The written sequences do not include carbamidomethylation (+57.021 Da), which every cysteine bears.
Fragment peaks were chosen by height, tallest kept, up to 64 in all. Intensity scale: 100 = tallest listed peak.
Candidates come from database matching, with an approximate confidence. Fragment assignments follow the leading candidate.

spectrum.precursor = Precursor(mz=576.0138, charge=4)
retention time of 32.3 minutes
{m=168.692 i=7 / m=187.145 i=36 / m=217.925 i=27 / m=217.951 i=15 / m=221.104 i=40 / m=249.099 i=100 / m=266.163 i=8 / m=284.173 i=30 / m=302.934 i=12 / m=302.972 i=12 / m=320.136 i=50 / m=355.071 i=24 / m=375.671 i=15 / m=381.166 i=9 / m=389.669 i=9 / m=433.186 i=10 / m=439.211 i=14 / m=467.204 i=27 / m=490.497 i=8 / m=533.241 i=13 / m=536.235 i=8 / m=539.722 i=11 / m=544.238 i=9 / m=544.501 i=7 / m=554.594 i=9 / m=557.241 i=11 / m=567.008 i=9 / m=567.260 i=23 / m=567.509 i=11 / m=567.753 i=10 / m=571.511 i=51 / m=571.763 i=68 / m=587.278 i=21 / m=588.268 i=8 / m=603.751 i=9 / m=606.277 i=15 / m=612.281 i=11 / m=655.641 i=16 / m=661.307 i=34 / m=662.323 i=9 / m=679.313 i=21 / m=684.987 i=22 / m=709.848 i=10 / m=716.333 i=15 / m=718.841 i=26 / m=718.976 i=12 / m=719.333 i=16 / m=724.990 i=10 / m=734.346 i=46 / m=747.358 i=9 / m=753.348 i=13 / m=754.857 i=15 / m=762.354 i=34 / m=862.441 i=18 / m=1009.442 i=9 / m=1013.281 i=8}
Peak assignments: 221.104 a2 | 249.099 b2 | 266.163 y2-H2O | 284.173 y2 | 320.136 b3 | 389.669 b7^2 | 433.186 b8^2 | 439.211 a4 | 467.204 b4 | 536.235 b5-H2O | 539.722 b11-H2O^2 | 571.511 precursor-H2O^4 | 571.763 precursor-NH3^4 | 587.278 y5 | 603.751 b12-H2O^2 | 612.281 y17^3 | 661.307 y18^3 | 684.987 y19^3 | 709.848 y13-H2O^2 | 716.333 y6-H2O | 718.841 y13^2 | 718.976 b20^3 | 734.346 y6 | 753.348 y14-H2O^2 | 762.354 y14^2 | 862.441 y7 | 1009.442 b19^2
Candidates:
  (-17.03)-QHAFSSHSSGSQSQKFSSEHK [99%]
Molecular formula: C97H141N31O35
Mass error: +2.4 ppm
Backbone bonds with an ion: 10 of 20
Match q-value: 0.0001
Protein match: OTU domain-containing protein 4 (OTUD4, Q01804)
Residues the ladder does not order: Q1-H2, S5-H7, S9-Q14, S17-E19

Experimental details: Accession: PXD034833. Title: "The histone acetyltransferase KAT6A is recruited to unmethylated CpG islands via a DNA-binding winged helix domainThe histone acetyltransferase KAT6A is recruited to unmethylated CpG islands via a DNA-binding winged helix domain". Sample species: Homo sapiens. Sample details: strain: HEK293; material: cells; extract: FLAG immunoprecipitation. Protein cleavage by trypsin. The spectra come from Q Exactive HF, and fragmentation was by HCD.